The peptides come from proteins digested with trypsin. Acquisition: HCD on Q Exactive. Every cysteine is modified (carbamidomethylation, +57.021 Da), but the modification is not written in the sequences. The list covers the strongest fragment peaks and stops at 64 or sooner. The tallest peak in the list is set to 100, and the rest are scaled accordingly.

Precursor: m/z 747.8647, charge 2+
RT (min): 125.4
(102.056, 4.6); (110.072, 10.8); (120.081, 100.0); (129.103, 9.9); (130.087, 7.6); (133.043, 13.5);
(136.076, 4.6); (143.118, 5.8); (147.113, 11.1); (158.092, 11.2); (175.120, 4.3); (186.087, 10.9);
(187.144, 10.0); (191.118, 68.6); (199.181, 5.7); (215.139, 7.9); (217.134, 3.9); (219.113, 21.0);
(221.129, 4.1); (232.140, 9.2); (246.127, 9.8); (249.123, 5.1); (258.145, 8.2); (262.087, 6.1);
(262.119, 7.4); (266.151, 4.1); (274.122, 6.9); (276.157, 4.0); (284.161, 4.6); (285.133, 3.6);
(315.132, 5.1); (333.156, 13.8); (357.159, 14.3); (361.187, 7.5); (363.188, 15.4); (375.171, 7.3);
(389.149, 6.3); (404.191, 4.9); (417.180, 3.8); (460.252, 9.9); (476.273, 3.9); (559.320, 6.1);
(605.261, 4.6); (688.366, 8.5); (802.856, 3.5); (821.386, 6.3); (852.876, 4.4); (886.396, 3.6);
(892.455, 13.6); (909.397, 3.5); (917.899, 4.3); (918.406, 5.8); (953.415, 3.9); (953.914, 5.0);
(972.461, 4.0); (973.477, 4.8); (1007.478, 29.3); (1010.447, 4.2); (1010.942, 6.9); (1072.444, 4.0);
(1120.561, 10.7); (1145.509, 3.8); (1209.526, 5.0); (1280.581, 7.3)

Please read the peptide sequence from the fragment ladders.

Precursor m/z 747.8647 at 2+ works out to 1493.715 Da neutral mass.

y series from the C-terminal end, starting value H2O + H+ (19.018):
y1 175.120: +156.102 = R
y2 232.140: +57.020 = G
y3 361.187: +129.047 = E
y4 460.252: +99.065 = V
y5 559.320: +99.068 = V
y6 688.366: +129.046 = E
y8 892.455: +204.089 = possibly F + G (order not shown)
y9 1007.478: +115.023 = D
y10 1120.561: +113.083 = L/I
y11 1280.581: +160.020 = C(+57.02)
From the final y ion to the whole peptide (MH+): 214.14 = possibly L/I + T (order not shown)

Starting from a proton (1.007), the b series reads from the N-terminus:
b2 215.139: +214.132 = possibly L/I + T (order not shown)
b3 375.171: +160.032 = C(+57.02)

Putting the steps together: [214.132 Da]CLD[204.089 Da]EVVEGR. This is not a full sequence. Read L as L or I.

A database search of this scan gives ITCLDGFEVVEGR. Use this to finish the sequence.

IT accounts for the 214.132 gap (calc. 214.132).
GF accounts for the 204.089 gap (calc. 204.090).
Calculated mass 1493.718 Da; observed 1493.715 Da.

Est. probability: 99%
Annotated peaks: 102.06 imm E, 120.08 imm F, 133.04 imm C(cam), 158.09 y1-NH3, 175.12 y1, 187.14 a2, 215.14 b2, 232.14 y2, 246.13 int CL-CO, 262.09 int TC, 274.12 int CL, 357.16 b3-H2O, 361.19 y3, 375.17 b3, 389.15 int CLD, 460.25 y4, 559.32 y5, 688.37 y6, 892.46 y8, 918.41 b8-H2O, 1007.48 y9, 1120.56 y10, 1280.58 y11